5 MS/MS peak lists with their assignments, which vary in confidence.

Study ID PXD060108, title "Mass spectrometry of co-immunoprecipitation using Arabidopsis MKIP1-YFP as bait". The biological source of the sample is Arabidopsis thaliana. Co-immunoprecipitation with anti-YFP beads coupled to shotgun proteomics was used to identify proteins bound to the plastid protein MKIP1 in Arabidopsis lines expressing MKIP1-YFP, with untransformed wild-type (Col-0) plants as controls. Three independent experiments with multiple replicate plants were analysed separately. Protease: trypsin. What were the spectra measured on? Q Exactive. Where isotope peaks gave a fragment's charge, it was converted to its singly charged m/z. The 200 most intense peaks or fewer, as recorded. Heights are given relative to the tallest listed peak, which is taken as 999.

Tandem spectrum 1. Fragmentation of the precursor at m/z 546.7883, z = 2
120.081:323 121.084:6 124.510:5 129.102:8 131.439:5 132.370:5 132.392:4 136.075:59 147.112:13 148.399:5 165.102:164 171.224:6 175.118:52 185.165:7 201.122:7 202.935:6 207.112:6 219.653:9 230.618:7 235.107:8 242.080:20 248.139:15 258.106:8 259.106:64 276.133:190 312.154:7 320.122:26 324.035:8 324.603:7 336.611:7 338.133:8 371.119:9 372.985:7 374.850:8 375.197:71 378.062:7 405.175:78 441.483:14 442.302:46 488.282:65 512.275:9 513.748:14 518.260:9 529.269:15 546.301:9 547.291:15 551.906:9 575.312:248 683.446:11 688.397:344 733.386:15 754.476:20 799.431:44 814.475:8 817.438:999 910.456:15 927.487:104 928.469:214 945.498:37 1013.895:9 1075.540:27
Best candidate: FQELSLAER
Estimated probability: 99%
Mods: none
Mass error: +0.8 ppm
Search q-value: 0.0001
Order taken from the database: A7-E8
Annotation: 817.438 = y7, 688.397 = y6, 120.081 = imm. F, 575.312 = y5, 928.469 = y8-NH3, 276.133 = b2, 927.487 = y8-H2O, 405.175 = b3, 375.197 = y3, 488.282 = y4, 259.106 = b2-NH3, 175.118 = y1, 799.431 = y7-H2O, 945.498 = y8, 248.139 = a2, 518.260 = b4, 258.106 = internal-QE, 201.122 = internal-LS, 121.084 = imm. F+i

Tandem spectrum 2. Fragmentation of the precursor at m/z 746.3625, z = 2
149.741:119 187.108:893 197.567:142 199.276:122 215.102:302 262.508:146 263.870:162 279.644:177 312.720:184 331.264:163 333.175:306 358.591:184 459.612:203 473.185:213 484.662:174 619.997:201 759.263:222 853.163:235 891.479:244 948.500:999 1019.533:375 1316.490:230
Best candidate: DVEEAGSTTAVVADK
Estimated probability: 90%
Mods: none
Mass error: +0.3 ppm
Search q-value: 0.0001
Order taken from the database: D1-V2, S7-V12, A13-K15
Annotation: 948.500 = y10, 187.108 = a2, 1019.533 = y11, 333.175 = y3, 215.102 = b2, 891.479 = y9, 473.185 = b4

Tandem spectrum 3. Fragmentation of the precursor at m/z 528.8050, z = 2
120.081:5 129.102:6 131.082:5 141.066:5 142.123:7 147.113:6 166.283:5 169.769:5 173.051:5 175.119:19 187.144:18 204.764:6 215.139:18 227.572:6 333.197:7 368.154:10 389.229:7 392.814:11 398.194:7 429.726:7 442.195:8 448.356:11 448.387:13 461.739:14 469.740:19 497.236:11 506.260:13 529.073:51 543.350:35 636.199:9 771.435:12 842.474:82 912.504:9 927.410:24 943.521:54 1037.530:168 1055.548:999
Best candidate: ITANNPVTVK
Estimated probability: 90%
Mods: none
Mass error: -1.9 ppm
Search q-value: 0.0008
Order taken from the database: P6-V9
Annotation: 842.474 = y8, 943.521 = y9, 543.350 = y5, 215.139 = b2, 187.144 = a2, 771.435 = y7, 497.236 = b5-NH3, 129.102 = y1-H2O, 147.113 = y1

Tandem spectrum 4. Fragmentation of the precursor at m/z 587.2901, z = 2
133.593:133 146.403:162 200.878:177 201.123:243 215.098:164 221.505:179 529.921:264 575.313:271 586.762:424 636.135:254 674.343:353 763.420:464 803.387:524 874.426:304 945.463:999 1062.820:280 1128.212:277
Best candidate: EVAAEQLEER
Estimated probability: 90%
Mods: none
Mass error: -1.4 ppm
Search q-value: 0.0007
Order taken from the database: E1-V2, Q6-R10
Annotation: 945.463 = y8, 803.387 = y6, 674.343 = y5, 874.426 = y7, 201.123 = a2

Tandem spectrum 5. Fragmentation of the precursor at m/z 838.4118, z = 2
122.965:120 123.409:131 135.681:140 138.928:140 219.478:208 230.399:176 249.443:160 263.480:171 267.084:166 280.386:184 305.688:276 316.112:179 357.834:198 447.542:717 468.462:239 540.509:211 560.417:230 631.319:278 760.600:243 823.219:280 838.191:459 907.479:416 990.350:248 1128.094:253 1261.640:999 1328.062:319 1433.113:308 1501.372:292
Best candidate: EDAVPQESPNISYVK
Estimated probability: 60%
Could also be: something else (prob. 40%)
Annotation: 1261.640 = y11, 907.479 = y8, 631.319 = y11^2, 316.112 = b3